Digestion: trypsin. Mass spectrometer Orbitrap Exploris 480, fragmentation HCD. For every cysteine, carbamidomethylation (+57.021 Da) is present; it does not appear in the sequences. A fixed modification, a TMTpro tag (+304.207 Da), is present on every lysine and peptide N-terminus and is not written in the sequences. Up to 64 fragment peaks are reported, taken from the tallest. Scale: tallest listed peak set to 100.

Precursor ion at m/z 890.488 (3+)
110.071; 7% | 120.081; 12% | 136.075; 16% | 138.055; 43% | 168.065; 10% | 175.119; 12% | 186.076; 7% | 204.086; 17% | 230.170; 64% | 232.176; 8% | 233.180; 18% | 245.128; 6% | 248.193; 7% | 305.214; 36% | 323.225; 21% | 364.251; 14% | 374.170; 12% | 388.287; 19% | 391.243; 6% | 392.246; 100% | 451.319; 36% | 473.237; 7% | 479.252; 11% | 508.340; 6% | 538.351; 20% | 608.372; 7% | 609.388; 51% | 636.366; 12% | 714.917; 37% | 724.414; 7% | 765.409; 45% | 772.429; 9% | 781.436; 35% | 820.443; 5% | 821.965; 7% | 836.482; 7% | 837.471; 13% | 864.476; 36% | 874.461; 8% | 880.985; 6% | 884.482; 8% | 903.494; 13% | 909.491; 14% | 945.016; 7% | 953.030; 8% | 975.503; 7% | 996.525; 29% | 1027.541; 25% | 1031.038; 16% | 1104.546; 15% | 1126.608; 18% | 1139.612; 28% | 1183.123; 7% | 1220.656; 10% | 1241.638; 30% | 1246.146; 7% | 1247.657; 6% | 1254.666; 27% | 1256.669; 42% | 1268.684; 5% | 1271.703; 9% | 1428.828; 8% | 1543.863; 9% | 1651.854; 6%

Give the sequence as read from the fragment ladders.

A precursor at m/z 890.488 with charge 3+ means a neutral mass of 2668.442 Da.

With water plus a proton (19.018) as the starting point, the y ladder from the C-terminus reads:
y1 451.319: +432.301 = K(+304.21)
y2 538.351: +87.032 = S
y3 609.388: +71.037 = A
y4 724.414: +115.026 = D
y5 781.436: +57.022 = G
y6 909.491: +128.055 = Q
y7 996.525: +87.034 = S
y8 1428.828: +432.303 = K(+304.21)
y9 1543.863: +115.035 = D
From: last y ion; to: whole peptide (MH+); difference: 1125.59 = a stretch that the mass alone does not identify

Reading from the N-terminal end, the b series starts at a proton (1.007):
b1 392.246: +391.239 = S with the terminal +304.21
b3 636.366: +244.120 = perhaps F + P, or L/I + M (order unknown)
b4 765.409: +129.043 = E
b5 864.476: +99.067 = V
b6 1027.541: +163.065 = Y
b7 1126.608: +99.067 = V
b8 1241.638: +115.030 = D

Reading, N- to C-terminus: S[244.120 Da]EVYVDKSQGDASK (unresolved stretches are given as masses).

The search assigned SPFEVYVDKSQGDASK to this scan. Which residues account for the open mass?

244.120 = PF (calculated 244.121)
Whole peptide: calculated 2668.453 Da, measured 2668.442.

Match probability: 99%
Explained peaks:
* 451.319 = y1+
* 538.351 = y2+
* 609.388 = y3+
* 724.414 = y4+
* 781.436 = y5+
* 909.491 = y6+
* 996.525 = y7+
* 1428.828 = y8+
* 714.917 = y8++
* 1543.863 = y9+
* 772.429 = y9++
* 821.965 = y10++
* 903.494 = y11++
* 953.030 = y12++
* 1139.612 = y15++
* 392.246 = b1+
* 636.366 = b3+
* 765.409 = b4+
* 864.476 = b5+
* 1027.541 = b6+
* 1126.608 = b7+
* 1241.638 = b8+
* 837.471 = b9++
* 880.985 = b10++
* 945.016 = b11++
* 1031.038 = b13++
* 364.251 = a1+
* 608.372 = a3+
* 836.482 = a5+
* 884.482 = p-H2O+++
* 245.128 = int. PF
* 374.170 = int. PFE
* 473.237 = int. PFEV
* 120.081 = F immonium
* 136.075 = Y immonium
* 305.214 = cleaved tag